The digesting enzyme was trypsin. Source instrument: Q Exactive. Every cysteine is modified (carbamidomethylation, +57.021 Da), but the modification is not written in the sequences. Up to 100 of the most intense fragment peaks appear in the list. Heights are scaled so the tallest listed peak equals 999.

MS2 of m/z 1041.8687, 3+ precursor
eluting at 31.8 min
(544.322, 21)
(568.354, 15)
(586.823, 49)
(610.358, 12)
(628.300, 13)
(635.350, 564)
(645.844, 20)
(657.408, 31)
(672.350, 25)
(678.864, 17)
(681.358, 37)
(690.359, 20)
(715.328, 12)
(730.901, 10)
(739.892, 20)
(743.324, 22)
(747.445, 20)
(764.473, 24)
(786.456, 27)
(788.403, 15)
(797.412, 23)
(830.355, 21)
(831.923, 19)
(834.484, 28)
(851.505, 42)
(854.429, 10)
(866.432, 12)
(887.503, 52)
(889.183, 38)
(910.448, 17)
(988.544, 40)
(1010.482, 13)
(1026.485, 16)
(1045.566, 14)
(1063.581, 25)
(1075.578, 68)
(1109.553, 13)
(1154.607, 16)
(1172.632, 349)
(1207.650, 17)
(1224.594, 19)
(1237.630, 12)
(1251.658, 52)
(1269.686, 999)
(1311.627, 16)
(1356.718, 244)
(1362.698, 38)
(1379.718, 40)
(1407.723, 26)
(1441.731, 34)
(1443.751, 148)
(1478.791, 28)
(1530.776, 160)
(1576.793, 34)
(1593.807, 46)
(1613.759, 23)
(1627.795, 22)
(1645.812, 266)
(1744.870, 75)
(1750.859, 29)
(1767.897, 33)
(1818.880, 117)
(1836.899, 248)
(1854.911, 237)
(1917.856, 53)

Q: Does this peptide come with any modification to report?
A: No.

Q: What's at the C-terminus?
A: R (arginine).

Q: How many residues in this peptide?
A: Residue count: 30.

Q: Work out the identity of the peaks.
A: 544.322 y4 | 657.408 y5 | 786.456 y6 | 887.503 y7 | 988.544 y8 | 1075.578 y9 | 1172.632 y10 | 586.823 y10 2+ | 1269.686 y11 | 635.350 y11 2+ | 1356.718 y12 | 678.864 y12 2+ | 1443.751 y13 | 1530.776 y14 | 1645.812 y15 | 1744.870 y16 | 1441.731 y28 2+ | 568.354 b5 | 764.473 b7 | 851.505 b8 | 1063.581 b10 | 1207.650 b12 | 1379.718 b14 | 690.359 b14 2+ | 1478.791 b15 | 739.892 b15 2+ | 1593.807 b16 | 797.412 b16 2+ | 1767.897 b18 | 1854.911 b19 | 1154.607 y10-H2O | 1251.658 y11-H2O | 1627.795 y15-H2O | 747.445 b7-NH3 | 834.484 b8-NH3 | 1045.566 b10-H2O | 645.844 b13-H2O 2+ | 1362.698 b14-NH3 | 681.358 b14-H2O 2+ | 730.901 b15-H2O 2+ | 1576.793 b16-NH3 | 788.403 b16-H2O 2+ | 831.923 b17-H2O 2+ | 1750.859 b18-NH3 | 1836.899 b19-H2O

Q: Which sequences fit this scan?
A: QLKPTPVSPDGSTAVDSSSPPSTTELQIQR
Probability correct: 99%
Other possibilities: none found

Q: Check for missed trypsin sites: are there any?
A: No missed sites.

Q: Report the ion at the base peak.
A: The peak at m/z 1269.686 comes from y11, that is, the last 11 residues (PPSTTELQIQR), charge 1+.